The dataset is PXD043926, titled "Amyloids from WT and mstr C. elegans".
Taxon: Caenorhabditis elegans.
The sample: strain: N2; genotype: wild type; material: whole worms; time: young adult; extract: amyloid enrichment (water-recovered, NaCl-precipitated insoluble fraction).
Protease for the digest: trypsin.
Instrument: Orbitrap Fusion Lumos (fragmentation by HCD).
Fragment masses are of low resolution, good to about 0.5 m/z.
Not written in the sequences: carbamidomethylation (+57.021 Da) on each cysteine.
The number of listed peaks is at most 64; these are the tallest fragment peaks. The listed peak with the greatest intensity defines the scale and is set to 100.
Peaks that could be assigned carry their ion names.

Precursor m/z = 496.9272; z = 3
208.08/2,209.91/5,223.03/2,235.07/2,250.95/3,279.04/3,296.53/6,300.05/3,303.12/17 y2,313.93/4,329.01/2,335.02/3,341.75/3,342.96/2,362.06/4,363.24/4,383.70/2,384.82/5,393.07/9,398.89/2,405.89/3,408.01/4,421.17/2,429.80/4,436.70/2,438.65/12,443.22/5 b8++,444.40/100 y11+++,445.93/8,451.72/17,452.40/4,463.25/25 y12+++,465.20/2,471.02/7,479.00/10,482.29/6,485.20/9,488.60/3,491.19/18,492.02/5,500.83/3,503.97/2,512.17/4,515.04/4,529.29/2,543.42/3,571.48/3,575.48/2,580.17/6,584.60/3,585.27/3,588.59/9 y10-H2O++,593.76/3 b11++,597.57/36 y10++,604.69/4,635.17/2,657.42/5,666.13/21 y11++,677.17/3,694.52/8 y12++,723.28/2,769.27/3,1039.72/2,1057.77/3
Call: TGHGRFQTTAEKR [very strong]
PTMs: none | Chemical formula: C62H101N23O20 | Share of listed intensity explained: 48% | Backbone bonds with an ion: 5 of 12 | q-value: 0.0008 | Protein: Large ribosomal subunit protein uL3 (rpl-3, P50880) | Species: Caenorhabditis elegans